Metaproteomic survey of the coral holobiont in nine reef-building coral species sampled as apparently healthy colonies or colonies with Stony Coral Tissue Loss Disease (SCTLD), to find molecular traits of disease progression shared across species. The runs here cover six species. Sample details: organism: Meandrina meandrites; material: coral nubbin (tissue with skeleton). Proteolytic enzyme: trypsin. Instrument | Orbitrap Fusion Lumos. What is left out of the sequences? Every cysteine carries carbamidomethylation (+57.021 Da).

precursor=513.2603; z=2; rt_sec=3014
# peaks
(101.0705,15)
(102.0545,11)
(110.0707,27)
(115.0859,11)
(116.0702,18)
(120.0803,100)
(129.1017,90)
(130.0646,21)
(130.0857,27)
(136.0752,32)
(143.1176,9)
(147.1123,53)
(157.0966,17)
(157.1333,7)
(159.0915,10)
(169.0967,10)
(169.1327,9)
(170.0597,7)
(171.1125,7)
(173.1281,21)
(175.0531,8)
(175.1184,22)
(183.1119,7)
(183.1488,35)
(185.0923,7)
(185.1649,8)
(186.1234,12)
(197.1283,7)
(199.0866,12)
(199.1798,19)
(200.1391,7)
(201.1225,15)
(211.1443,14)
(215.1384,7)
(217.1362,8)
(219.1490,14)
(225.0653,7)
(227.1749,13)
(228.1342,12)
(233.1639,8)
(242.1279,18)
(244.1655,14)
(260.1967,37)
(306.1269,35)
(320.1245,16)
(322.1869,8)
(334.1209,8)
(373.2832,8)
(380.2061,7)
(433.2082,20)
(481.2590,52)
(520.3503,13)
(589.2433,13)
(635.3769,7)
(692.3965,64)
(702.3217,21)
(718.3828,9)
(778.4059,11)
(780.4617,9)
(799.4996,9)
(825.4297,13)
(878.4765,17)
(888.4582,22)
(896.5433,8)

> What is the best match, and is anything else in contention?
M(ox)WGDFIIK (confidence 0.99)

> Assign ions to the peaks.
147.1123 is y1, 260.1967 is y2, 373.2832 is y3, 520.3503 is y4, 635.3769 is y5, 692.3965 is y6, 878.4765 is y7, 334.1209 is b2, 129.1017 is y1-H2O, 130.0857 is y1-NH3, 589.2433 is b5-CH4SO, 702.3217 is b6-CH4SO, 306.1269 is a2, 481.2590 is prec-CH4SO^2+, 320.1245 is int. GDF, 433.2082 is int. GDFI, 120.0803 is imm. F, 159.0915 is imm. W

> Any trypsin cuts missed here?
No site was missed.